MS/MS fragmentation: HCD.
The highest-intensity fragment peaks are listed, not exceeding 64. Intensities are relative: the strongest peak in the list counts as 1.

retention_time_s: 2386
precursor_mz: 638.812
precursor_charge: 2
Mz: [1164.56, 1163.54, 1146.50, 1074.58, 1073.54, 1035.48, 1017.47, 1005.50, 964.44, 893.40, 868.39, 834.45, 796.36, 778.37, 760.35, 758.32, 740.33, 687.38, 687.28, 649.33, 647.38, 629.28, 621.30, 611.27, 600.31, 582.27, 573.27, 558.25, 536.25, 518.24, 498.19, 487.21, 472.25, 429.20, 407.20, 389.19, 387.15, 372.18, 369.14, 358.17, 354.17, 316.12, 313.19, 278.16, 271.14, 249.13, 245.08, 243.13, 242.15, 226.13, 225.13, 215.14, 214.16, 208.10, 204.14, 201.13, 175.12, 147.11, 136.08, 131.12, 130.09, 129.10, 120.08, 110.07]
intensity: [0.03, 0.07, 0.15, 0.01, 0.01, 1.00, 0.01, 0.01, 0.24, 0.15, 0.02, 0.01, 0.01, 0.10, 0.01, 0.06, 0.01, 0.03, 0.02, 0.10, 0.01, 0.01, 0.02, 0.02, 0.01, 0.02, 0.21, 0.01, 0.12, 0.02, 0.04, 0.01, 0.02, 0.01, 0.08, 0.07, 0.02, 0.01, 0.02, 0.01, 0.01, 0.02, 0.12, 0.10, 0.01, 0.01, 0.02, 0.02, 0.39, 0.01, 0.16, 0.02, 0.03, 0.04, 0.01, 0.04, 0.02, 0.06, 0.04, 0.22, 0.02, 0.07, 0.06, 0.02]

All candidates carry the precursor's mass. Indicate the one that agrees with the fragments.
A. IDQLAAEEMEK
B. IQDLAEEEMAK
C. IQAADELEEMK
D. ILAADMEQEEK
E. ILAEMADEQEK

Candidate C. Matches (b and y ions) = 5 for A, 6 for B, 13 for C, 3 for D and 3 for E.

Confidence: very strong
Peaks accounted for:
m/z 147.11: y1
m/z 278.16: y2
m/z 407.20: y3
m/z 536.25: y4
m/z 649.33: y5
m/z 778.37: y6
m/z 893.40: y7
m/z 964.44: y8
m/z 1035.48: y9
m/z 1163.54: y10
m/z 582.27: y10++
m/z 242.15: b2
m/z 313.19: b3
m/z 129.10: y1-H2O
m/z 130.09: y1-NH3
m/z 389.19: y3-H2O
m/z 518.24: y4-H2O
m/z 1017.47: y9-H2O
m/z 1146.50: y10-NH3
m/z 573.27: y10-H2O++
m/z 225.13: b2-NH3
m/z 611.27: b6-NH3
m/z 214.16: a2
m/z 215.14: internal EL-CO
m/z 243.13: internal EL
m/z 245.08: internal DE
m/z 271.14: internal QAA
m/z 316.12: internal ADE
m/z 354.17: internal ELE-H2O
m/z 358.17: internal DEL
m/z 372.18: internal ELE
m/z 387.15: internal AADE
m/z 429.20: internal ADEL
m/z 487.21: internal DELE